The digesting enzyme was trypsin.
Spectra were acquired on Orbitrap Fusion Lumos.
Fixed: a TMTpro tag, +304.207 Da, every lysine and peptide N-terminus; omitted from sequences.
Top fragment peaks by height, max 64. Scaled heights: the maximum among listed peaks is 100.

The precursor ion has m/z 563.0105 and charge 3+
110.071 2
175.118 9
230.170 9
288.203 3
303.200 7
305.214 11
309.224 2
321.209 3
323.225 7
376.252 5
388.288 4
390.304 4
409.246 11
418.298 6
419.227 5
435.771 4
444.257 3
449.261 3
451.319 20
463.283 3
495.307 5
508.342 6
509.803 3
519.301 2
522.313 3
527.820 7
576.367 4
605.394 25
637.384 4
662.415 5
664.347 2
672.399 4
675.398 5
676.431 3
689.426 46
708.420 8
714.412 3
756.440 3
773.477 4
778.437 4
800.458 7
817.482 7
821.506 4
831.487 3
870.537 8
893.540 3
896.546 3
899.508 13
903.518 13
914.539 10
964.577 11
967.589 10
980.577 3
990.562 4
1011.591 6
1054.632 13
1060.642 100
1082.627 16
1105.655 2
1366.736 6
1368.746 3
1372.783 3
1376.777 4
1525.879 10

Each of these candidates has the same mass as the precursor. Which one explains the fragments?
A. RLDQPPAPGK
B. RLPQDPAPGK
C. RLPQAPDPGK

A, i.e. RLDQPPAPGK.

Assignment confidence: 99%
Annotated peaks:
- 303.200: y3^2+
- 305.214: intact tag
- 409.246: b4^2+
- 435.771: y6^2+
- 449.261: b5-17^2+
- 451.319: y1
- 508.342: y2
- 605.394: y3
- 672.399: b3-17
- 676.431: y4
- 689.426: b3
- 773.477: y5
- 800.458: b4-17
- 817.482: b4
- 870.537: y6
- 914.539: b5
- 1011.591: b6
- 1054.632: a7
- 1082.627: b7